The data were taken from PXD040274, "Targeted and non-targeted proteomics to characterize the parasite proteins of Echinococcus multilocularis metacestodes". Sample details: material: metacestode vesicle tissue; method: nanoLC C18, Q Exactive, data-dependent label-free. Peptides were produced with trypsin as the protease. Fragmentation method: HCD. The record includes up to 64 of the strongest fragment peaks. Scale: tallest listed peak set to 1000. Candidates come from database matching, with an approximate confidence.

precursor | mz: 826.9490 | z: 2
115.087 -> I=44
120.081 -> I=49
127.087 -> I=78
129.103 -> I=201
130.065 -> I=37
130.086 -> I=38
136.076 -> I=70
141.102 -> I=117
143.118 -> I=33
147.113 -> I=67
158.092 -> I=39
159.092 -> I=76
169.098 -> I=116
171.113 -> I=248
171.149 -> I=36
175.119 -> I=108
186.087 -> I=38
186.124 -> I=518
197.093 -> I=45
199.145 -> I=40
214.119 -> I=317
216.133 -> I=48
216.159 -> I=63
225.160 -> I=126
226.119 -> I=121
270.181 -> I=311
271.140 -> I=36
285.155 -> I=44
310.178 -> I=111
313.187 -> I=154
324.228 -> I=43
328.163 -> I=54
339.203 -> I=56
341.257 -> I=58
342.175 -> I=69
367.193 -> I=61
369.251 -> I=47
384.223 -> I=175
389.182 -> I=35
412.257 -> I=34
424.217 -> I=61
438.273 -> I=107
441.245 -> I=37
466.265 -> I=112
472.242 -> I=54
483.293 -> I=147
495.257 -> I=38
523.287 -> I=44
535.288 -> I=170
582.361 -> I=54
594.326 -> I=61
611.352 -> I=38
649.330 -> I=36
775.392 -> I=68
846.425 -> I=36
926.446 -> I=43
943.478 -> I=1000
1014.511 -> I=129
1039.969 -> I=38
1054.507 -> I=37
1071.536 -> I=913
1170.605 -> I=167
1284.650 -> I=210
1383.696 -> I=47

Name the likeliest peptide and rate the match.
VAVVNVGAPAGGVNAAMR (very strong, 99%)

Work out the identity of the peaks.
943.478,y_10+
1071.536,y_12+
186.124,int. VN-CO
214.119,int. VN
270.181,b_3+
171.113,b_2+
1284.650,y_14+
384.223,int. AVVN
1170.605,y_13+
313.187,int. VVN
483.293,b_5+
1014.511,y_11+
226.119,int. GAP
141.102,int. AP-CO
169.098,int. AP
466.265,b_5-NH3+
175.119,y_1+
342.175,int. NVGA
775.392,y_8+
341.257,a_4+
582.361,b_6+
472.242,y_10++
328.163,int. GGVN
369.251,b_4+
285.155,int. VNA
926.446,y_10-NH3+
199.145,int. VV
158.092,y_1-NH3+
186.087,int. NA
1054.507,y_12-NH3+
171.149,int. VV-CO
846.425,y_9+
271.140,int. NVG
412.257,int. VVNV
143.118,a_2+

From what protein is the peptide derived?
ATP-dependent 6-phosphofructokinase (EmuJ_001128600, A0A068YG69), residues 444 to 461.